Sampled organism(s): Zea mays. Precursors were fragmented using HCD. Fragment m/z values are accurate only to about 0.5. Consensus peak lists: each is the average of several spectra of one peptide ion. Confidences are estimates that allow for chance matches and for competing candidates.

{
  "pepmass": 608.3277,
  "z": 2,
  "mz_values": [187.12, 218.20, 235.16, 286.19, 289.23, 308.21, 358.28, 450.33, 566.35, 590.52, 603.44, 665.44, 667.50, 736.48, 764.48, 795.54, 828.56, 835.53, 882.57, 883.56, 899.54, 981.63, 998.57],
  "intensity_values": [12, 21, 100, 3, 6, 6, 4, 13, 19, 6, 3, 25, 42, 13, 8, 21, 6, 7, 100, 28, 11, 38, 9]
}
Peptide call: SFVSQAAHAVAK
Match probability: 99%
Other contenders: none close
Formula: C54H86N16O16; Theoretical neutral mass: 1214.6408 Da; Bonds covered: 7 of 11; Residues whose order the peaks leave open: S1-F2, A6-H8, A11-K12
Peak assignments: y2 (218.20) | y7 (667.50) | y8 (795.54) | y9 (882.57) | y10 (981.63) | b2 (235.16) | b8 (828.56) | b9 (899.54) | b9²⁺ (450.33) | b10 (998.57) | b6-NH3 (603.44) | y9 isotope (883.56)